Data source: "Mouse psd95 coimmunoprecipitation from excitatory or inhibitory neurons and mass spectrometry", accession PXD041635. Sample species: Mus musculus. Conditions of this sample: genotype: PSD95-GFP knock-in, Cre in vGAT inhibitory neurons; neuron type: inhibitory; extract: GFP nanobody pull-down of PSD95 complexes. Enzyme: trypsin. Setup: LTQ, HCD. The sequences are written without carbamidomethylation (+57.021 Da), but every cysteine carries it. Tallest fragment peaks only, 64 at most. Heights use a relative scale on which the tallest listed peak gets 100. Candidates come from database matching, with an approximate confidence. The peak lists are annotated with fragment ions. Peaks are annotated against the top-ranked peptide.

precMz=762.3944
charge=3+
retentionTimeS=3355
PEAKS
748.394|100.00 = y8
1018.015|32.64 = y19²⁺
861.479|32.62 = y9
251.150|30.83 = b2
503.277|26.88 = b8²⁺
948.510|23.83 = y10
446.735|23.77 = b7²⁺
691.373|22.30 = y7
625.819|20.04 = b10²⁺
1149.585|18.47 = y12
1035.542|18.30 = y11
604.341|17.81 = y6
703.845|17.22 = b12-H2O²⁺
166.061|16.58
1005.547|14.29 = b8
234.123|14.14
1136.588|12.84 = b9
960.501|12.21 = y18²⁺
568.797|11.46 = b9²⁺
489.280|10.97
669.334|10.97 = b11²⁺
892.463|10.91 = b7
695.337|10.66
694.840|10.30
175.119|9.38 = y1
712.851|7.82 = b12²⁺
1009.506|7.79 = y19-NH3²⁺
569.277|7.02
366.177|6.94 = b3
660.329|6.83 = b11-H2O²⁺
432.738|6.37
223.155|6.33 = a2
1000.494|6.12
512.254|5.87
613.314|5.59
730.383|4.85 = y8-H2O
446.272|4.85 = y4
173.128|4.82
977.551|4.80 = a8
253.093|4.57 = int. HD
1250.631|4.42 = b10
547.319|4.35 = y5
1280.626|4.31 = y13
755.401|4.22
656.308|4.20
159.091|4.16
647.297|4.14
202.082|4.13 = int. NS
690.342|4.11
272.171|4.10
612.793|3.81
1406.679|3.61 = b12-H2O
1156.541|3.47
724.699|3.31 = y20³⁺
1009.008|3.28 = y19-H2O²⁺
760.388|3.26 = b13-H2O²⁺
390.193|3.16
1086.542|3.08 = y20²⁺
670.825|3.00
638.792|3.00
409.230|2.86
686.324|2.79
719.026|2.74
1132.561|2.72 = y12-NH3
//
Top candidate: IHDLREQLMNSSLGSGTASLR
Probability: 0.99
Not ruled out: n/a
Mods: none | Chemical formula: C94H161N31O33S | Monoisotopic mass: 2284.1594 Da | Order not fixed by the main ion series: L4-Q7, A18-L20